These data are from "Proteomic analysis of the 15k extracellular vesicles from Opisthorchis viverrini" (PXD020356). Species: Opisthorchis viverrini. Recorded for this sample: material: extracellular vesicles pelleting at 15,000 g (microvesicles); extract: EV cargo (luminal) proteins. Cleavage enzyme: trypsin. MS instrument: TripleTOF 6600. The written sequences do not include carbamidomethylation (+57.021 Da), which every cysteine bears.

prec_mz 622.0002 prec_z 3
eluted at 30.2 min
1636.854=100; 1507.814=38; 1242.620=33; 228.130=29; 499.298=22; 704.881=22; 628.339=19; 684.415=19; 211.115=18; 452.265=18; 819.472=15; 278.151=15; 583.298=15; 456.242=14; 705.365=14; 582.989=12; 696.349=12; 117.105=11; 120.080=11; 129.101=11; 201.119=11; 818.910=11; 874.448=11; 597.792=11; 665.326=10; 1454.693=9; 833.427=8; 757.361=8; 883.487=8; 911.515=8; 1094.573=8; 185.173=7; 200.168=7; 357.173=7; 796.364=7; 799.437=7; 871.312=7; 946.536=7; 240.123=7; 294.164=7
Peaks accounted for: 499.298 y4, 684.415 y6, 799.437 y7, 704.881 y12++, 1507.814 y13, 1636.854 y14, 228.130 b2, 357.173 b3, 456.242 b4, 874.448 y15-NH3++, 120.080 immonium F
Best match: VQEVLTTFFDGKPLNR
Probability correct: 0.90
Alternatives: -
Chemical formula: C85H134N22O25; Calculated monoisotopic mass: 1862.9890 Da; Matched intensity: 45%; Bonds covered: 6 of 15; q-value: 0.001; Protein match: DnaK family protein (T265_01251, A0A074ZZ99); Protein positions: 343-358; Neutral mass: 1862.979 Da; Order taken from the database: V1-Q2, L5-F9, G11-K12, P13-R16